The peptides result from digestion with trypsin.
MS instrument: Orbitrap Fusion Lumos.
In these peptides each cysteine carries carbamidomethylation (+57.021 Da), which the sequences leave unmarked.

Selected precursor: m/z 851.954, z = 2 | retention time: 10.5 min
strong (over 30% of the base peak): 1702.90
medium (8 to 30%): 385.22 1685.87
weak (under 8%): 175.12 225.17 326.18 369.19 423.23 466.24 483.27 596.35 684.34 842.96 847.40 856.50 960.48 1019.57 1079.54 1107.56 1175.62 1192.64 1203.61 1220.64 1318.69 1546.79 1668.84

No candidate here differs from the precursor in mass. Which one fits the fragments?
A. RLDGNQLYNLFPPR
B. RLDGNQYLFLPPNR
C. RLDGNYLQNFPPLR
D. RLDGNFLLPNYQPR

RLDGNQYLFLPPNR, candidate B.

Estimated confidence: very high, 99%
Peak identities: prec (1702.90), b3 (385.22), b10 (1220.64), y4-17 (466.24), a10 (1192.64), y4 (483.27), y11 (1318.69), b9 (1107.56), y1 (175.12), y13 (1546.79), b8 (960.48), b10-17 (1203.61), y8 (1019.57), prec-18^2+ (842.96), y7 (856.50), y5 (596.35), y3-17 (369.19), b7 (847.40), b6 (684.34)